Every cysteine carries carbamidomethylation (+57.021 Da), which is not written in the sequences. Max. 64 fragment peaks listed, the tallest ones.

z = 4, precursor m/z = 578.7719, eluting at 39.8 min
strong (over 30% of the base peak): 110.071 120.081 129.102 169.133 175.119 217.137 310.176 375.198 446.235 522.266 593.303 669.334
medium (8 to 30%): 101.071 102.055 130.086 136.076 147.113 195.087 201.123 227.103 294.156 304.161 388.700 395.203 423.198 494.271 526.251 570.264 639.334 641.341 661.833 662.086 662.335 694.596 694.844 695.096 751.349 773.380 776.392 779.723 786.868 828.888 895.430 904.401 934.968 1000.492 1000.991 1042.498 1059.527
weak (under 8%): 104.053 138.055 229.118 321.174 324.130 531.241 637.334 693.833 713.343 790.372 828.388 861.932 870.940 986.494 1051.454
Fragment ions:
y1 +R: 175.119
y2 +E: 304.161
y3 +A: 375.198
y4 +A: 446.235
y5 +F: 593.303
b2 +VE: 229.118
b4 +GH: 423.198
b5 +V: 522.266
b6 +F: 669.334
b8 +PE: 895.430
b9 +F: 1042.498
b12++ +KES: 693.833
b13++ +D: 751.349
b14++ +A: 786.868
a2: 201.123
a4: 395.203
a5: 494.271
a6: 641.341
int(GH): 195.087
int(PE): 227.103
int(GHV): 294.156
int(EGH): 324.130
imm. E: 102.055
imm. M: 104.053
imm. H: 110.071
imm. F: 120.081
Sequence: VEGHVFPEFKESDAM[+15.9949]FAAER
Match confidence: firm, 99%
Competing matches: nothing close
Mass error: +0.2 ppm
Intensity explained: 54%
Bonds covered: 14 of 19
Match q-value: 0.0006
Source protein: Hepatocyte growth factor-regulated tyrosine kinase substrate (HGS, O14964)
Position in protein: 137-156
Observed mass: 2311.058 Da

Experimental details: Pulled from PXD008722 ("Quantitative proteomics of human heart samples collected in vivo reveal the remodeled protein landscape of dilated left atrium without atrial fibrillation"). Derived from Homo sapiens. The peptides come from proteins digested with trypsin. Spectra were recorded on Q Exactive using HCD fragmentation.